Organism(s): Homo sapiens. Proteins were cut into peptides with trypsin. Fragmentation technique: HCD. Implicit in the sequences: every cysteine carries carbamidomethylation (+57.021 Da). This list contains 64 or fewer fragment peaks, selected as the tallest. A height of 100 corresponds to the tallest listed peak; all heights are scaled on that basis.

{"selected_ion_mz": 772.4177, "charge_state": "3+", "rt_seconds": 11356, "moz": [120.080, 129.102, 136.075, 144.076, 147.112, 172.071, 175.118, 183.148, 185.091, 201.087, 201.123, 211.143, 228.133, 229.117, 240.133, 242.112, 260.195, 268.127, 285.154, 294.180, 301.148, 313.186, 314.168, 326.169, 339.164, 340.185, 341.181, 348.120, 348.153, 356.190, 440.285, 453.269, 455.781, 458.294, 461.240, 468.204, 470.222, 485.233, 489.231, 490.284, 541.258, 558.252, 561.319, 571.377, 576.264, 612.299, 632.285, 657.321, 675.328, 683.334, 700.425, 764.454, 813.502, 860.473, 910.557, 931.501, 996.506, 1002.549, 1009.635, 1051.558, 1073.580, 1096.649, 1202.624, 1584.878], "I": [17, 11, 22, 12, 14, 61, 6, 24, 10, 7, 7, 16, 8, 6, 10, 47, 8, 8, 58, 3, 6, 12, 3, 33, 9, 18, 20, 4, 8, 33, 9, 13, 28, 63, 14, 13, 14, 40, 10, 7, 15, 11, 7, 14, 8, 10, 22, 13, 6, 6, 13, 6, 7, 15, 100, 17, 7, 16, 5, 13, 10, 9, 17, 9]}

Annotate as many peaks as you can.
y1 +K at 147.112, y2 +I at 260.195, y4 +PT at 458.294, y5 +I at 571.377, y6 +E at 700.425, y7 +I at 813.502, y8 +P at 910.557, y8++ at 455.781, y10 +SV at 1096.649, y14 at 1584.878, b1 +(carb)-Q at 172.071, b2 +L at 285.154, b3 +A at 356.190, b4 +E at 485.233, y1-H2O at 129.102, y4-H2O at 440.285, b2-NH3 at 268.127, b3-NH3 at 339.164, b4-NH3 at 468.204, a1 at 144.076, PL-CO internal at 183.148, AE internal at 201.087, LD-CO internal at 201.123, PL internal at 211.143, LD internal at 229.117, LAE internal at 314.168, PLD internal at 326.169, PIE internal at 340.185, AEF internal at 348.153, PIEI internal at 453.269, LAEF internal at 461.240, PLDY internal at 489.231, PLDYS internal at 576.264, PLDYSV internal at 675.328, imm(F) at 120.080, imm(Y) at 136.075

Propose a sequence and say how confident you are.
(carb)-QLAEFVPLDYSVPIEIPTIK (prob. 99%)